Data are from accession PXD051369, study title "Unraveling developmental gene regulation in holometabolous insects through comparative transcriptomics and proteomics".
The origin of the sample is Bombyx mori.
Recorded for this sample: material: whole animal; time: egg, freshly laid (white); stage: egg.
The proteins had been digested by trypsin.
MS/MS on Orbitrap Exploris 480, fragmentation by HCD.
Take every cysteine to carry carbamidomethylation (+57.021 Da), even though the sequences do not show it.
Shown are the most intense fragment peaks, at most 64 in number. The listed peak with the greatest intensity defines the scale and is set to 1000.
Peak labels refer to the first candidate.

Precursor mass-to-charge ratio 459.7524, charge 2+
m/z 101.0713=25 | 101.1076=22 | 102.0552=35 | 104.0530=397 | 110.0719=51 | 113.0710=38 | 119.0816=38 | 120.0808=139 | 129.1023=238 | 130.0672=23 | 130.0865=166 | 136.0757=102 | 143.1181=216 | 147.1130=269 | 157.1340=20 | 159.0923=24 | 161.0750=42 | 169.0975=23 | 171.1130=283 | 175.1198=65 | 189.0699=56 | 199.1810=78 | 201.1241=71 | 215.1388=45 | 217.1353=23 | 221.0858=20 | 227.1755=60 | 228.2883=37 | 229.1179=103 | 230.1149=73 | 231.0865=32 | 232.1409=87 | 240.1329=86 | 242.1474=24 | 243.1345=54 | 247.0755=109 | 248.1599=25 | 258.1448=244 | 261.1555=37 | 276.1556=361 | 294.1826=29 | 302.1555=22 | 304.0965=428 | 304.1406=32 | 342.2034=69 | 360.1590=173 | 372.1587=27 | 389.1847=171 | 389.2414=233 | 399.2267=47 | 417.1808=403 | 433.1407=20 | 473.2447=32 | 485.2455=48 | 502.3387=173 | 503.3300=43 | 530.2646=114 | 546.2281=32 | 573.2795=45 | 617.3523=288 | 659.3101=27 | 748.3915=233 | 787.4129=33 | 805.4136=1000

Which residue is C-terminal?
The residue is lysine (K).

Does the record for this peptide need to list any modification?
None to report.

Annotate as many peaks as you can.
805.4136 (y7), 304.0965 (internal GMD), 417.1808 (b4), 104.0530 (imm(M)), 276.1556 (y2), 617.3523 (y5), 171.1130 (b2), 147.1130 (y1), 258.1448 (y2-H2O), 129.1023 (y1-H2O), 748.3915 (y6), 389.2414 (y3), 143.1181 (a2), 360.1590 (internal MDL), 389.1847 (a4), 130.0865 (y1-NH3), 530.2646 (b5), 247.0755 (internal MD), 229.1179 (internal DL), 199.1810 (internal LI-CO), 201.1241 (internal DL-CO), 342.2034 (internal DLI), 227.1755 (internal LI), 189.0699 (internal GM), 243.1345 (internal IE), 215.1388 (internal IE-CO), 161.0750 (internal GM-CO), 102.0552 (imm(E)), 473.2447 (internal MDLI), 302.1555 (b3), 101.1076 (imm(K))

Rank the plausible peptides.
LGMDLIEK, 99%